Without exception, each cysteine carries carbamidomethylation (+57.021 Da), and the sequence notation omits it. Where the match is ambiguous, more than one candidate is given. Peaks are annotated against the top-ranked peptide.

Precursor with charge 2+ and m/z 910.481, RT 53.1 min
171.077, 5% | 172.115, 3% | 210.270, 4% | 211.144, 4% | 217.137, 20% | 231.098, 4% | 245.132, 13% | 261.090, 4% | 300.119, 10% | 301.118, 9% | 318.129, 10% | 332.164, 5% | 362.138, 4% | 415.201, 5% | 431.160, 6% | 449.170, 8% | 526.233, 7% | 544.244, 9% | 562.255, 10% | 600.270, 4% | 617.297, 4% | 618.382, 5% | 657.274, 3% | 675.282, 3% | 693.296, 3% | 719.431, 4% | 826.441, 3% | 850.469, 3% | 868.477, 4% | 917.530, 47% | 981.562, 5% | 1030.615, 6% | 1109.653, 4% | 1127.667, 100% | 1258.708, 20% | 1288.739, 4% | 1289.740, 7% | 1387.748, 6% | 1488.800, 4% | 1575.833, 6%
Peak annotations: PL internal at 211.14; a2 at 217.14; TE internal at 231.10; b2 at 245.13; EM internal at 261.09; STE-H2O internal at 300.12; STE internal at 318.13; b3 at 332.16; TEM internal at 362.14; b4-H2O at 415.20; STEM internal at 449.17; b5-H2O at 544.24; b5 at 562.26; y6 at 618.38; b6-H2O at 675.28; b6 at 693.30; y7 at 719.43; y9 at 917.53; y10 at 1030.62; y11-H2O at 1109.65; y11 at 1127.67; y12 at 1258.71; y13 at 1387.75; y14 at 1488.80; y15 at 1575.83
Top candidate: MLSTEMPLPTTGSTLLK, 99%
Mods: none
Theoretical neutral mass: 1818.9471 Da
Intensity explained: 81%
Bond coverage: 9 of 16
Source protein: Diaminopimelate decarboxylase (lysA, Q55484)
Position in protein: 1-17

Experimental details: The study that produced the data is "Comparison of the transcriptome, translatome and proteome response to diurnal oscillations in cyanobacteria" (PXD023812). The sample material stems from Synechocystis sp. PCC 6803 substr. GT-I. Sample conditions: strain: PCC 6803 substrain GT-I; material: cells; medium: BG-11; setting: turbidostat photobioreactor, artificial day-night light regime, 7% CO2. Peptides were produced with trypsin as the protease. The peptide ions were fragmented by HCD; the mass spectrometer was Q Exactive HF.